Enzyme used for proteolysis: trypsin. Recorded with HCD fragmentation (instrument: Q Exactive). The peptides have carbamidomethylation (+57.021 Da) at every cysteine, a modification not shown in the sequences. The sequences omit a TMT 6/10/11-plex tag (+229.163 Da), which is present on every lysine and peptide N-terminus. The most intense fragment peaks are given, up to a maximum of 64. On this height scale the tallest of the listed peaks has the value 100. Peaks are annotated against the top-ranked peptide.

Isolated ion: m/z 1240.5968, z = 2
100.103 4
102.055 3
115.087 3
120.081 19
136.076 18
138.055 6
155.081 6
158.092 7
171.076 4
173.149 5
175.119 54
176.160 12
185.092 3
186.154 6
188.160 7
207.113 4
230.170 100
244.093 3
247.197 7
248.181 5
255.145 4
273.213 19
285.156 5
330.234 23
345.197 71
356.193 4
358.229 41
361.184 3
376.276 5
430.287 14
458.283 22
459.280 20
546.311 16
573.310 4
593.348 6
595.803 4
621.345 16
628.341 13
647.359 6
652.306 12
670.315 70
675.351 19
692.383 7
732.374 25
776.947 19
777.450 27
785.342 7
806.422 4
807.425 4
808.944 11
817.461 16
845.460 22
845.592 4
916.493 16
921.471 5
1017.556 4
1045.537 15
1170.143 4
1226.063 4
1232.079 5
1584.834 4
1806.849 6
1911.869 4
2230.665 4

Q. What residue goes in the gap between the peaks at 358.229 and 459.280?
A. The residue matching the gap of 101.051 is threonine (T), residue mass 101.048.

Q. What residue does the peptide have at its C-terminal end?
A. Arginine [R].

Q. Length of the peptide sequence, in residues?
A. The peptide has 20 residues.

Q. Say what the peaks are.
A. 175.119 is y1; 670.315 is y6; 785.342 is y7; 358.229 is b1; 459.280 is b2; 546.311 is b3; 675.351 is b4; 732.374 is b5; 845.460 is b6; 916.493 is b7; 1045.537 is b8; 158.092 is y1-NH3; 652.306 is y6-H2O; 330.234 is a1; 647.359 is a4; 817.461 is a6; 1232.079 is prec-NH3^2+; 102.055 is immonium E; 120.081 is immonium F; 136.076 is immonium Y; 230.170 is tag ion

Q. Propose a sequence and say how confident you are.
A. QTSEGLAEYCTLIDSSSSFR 99%

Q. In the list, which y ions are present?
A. y1, y6 and y7.

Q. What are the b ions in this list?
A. b1, b2, b3, b4, b5, b6, b7 and b8.

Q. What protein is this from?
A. CRK SH3-binding GNRP (Rapgef1, Q3UHC1), residues 1096 to 1115.

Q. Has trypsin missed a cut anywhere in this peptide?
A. Zero.